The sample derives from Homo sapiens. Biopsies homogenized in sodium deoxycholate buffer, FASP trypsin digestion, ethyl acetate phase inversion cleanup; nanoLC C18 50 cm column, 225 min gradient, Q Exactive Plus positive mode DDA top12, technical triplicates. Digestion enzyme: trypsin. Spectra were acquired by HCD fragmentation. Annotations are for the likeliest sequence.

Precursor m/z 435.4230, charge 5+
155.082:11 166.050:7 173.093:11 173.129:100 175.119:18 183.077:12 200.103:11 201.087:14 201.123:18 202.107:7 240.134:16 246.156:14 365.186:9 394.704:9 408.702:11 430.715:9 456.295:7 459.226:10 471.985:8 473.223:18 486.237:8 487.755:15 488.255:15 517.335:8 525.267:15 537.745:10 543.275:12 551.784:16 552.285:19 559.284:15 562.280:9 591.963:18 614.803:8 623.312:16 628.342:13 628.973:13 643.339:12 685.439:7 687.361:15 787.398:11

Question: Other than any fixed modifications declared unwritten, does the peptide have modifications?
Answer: None.

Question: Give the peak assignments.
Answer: [(175.119, "y1+ +R"), (246.156, "y2+ +A"), (430.715, "y7++"), (559.284, "y9++ +KE"), (623.312, "y10++ +Q"), (687.361, "y11++ +K"), (787.398, "y13++ +AE"), (525.267, "y13+++"), (591.963, "y15+++ +AE"), (201.123, "b2+ +SL"), (614.803, "y10-NH3++"), (173.129, "a2+"), (173.093, "int. AE-CO"), (183.077, "int. AE-H2O"), (200.103, "int. AQ"), (201.087, "int. AE")]

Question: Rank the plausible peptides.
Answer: SLAQAEAEKQKEEAEREAR
How sure: near certain
Next best: none

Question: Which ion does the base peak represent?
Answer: It is a2+ at m/z 173.129: the first 2 residues (SL), charge 1+, minus CO.